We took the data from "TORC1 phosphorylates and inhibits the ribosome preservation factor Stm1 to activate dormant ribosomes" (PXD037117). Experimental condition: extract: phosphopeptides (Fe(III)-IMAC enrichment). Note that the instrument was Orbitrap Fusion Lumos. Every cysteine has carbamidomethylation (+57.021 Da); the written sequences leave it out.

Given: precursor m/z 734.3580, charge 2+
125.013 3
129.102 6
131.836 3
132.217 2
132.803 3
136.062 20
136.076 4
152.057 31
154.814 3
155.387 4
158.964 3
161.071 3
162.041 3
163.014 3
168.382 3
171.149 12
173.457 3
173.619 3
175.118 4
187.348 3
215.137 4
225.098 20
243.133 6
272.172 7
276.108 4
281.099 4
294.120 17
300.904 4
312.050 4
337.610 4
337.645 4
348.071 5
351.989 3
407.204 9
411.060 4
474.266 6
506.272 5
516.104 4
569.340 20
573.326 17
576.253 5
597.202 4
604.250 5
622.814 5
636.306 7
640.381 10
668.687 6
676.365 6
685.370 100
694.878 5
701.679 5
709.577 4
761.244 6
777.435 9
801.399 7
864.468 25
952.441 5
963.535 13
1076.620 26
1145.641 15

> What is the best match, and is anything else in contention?
SHS(ph)LVSHAPSIPR
Conf.: 99%

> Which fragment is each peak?
precursor-H3PO4^2: 685.370
y10: 1076.620
y8: 864.468
b2: 225.098
y5: 569.340
b3-H3PO4: 294.120
y11-H3PO4^2: 573.326
y11-H3PO4: 1145.641
y9: 963.535
y6: 640.381
b4-H3PO4: 407.204
y7: 777.435
y2: 272.172
b8-H3PO4: 801.399
b5-H3PO4: 506.272
a5: 576.253
b5: 604.250
y1: 175.118

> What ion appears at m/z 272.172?
The signal at m/z 272.172 is annotated y2: the last 2 residues (PR), charge 1+.

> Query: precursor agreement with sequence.
The error is -1.1 ppm, given a calculated m/z of 734.3588.

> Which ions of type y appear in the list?
y1, y2, y5, y6, y7, y8, y9 and y10.

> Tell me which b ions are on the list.
b2 and b5.